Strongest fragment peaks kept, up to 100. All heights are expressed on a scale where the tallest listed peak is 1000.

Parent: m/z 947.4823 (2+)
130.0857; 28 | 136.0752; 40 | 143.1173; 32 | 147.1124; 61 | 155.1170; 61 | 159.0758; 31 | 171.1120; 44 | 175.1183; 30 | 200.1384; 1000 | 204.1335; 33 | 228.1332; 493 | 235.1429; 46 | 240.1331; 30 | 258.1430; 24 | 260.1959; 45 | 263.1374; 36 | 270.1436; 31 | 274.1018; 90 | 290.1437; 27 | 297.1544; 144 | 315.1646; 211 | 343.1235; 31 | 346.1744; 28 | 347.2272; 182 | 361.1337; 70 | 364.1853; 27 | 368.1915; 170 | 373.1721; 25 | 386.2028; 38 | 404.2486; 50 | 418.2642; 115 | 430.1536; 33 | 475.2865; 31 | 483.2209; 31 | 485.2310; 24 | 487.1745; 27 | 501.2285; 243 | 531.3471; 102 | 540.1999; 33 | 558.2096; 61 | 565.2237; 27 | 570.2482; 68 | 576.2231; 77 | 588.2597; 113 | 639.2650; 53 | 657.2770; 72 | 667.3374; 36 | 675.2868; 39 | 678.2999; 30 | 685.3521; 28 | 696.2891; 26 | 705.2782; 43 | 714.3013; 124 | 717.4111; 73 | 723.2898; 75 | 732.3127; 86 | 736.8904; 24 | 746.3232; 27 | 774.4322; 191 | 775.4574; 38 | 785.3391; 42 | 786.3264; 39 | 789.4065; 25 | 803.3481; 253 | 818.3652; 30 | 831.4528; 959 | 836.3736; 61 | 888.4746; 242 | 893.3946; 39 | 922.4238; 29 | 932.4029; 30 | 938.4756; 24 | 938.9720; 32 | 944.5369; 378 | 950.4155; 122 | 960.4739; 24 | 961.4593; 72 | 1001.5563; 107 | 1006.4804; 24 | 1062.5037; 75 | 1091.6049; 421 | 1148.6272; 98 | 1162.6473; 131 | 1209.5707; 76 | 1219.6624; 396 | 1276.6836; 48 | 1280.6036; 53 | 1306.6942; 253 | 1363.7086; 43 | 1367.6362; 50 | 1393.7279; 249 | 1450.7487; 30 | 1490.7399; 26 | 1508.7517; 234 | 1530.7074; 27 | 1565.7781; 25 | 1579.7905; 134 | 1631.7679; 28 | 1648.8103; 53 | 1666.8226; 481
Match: (+57.02)-AVSADSSGAFIGGGELASLK [unlikely]
Marked peaks:
130.0857 → y1-NH3
143.1173 → internal IG-CO
147.1124 → y1
159.0758 → internal SA
171.1120 → internal IG
200.1384 → a2
228.1332 → b2
240.1331 → internal VSA-H2O
258.1430 → internal VSA
260.1959 → y2
274.1018 → internal SAD
297.1544 → b3-H2O
315.1646 → b3
347.2272 → y3
361.1337 → internal SADS
368.1915 → b4-H2O
373.1721 → internal VSAD
386.2028 → b4
418.2642 → y4
483.2209 → b5-H2O
501.2285 → b5
531.3471 → y5
570.2482 → b6-H2O
588.2597 → b6
657.2770 → b7-H2O
675.2868 → b7
714.3013 → b8-H2O
717.4111 → y7
732.3127 → b8
774.4322 → y8
785.3391 → b9-H2O
803.3481 → b9
831.4528 → y9
922.4238 → a10
932.4029 → b10-H2O
938.4756 → precursor-H2O²⁺
938.9720 → precursor-NH3²⁺
944.5369 → y10
950.4155 → b10
1091.6049 → y11
1162.6473 → y12
1219.6624 → y13
1306.6942 → y14
1393.7279 → y15
1490.7399 → y16-H2O
1508.7517 → y16
1579.7905 → y17
1648.8103 → y18-H2O
1666.8226 → y18

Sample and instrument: Recorded for this sample: organism: Synechococcus; treatment: cyanophage infection. Protein cleavage by trypsin. Fragmentation was carried out by HCD, with Q Exactive as the instrument.